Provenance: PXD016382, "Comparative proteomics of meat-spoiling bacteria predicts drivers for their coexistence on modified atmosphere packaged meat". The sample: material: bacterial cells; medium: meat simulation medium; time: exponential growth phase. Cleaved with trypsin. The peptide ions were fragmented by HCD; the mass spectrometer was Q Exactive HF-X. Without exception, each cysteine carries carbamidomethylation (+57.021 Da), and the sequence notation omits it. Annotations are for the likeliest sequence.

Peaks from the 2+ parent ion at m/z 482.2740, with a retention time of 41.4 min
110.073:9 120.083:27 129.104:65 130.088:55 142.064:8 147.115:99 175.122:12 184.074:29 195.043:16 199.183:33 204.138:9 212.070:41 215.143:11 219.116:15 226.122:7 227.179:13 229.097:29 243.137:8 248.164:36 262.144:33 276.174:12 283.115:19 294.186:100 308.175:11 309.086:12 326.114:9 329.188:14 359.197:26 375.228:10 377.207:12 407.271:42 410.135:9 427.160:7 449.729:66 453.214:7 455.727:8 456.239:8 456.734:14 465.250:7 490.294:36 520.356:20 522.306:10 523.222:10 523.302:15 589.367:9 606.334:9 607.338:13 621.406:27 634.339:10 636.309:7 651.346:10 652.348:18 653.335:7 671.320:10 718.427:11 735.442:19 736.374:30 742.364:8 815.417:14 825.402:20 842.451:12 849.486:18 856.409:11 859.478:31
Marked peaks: y(1) (147.12); y(2) (294.19); y(3) (407.27); y(4) (520.36); y(5) (621.41); b(2) (229.10); y(1)-H2O (129.10); y(1)-NH3 (130.09); y(2)-H2O (276.17); y(6)-NH3 (718.43); b(2)-NH3 (212.07); b(3)-NH3 (326.11); b(4)-NH3 (427.16); b(6)-H2O (652.35); b(6)-NH3 (653.34); internal NTL (329.19); Imm-F (120.08)
Proposed peptides: {"NNNTLIFK": "high, 99%"}
Mods: none
Chemical formula: C43H70N12O13
Calculated monoisotopic mass: 962.5185 Da
Precursor error: +15.5 ppm
Intensity explained: 44%
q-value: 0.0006
Residues whose order the peaks leave open: none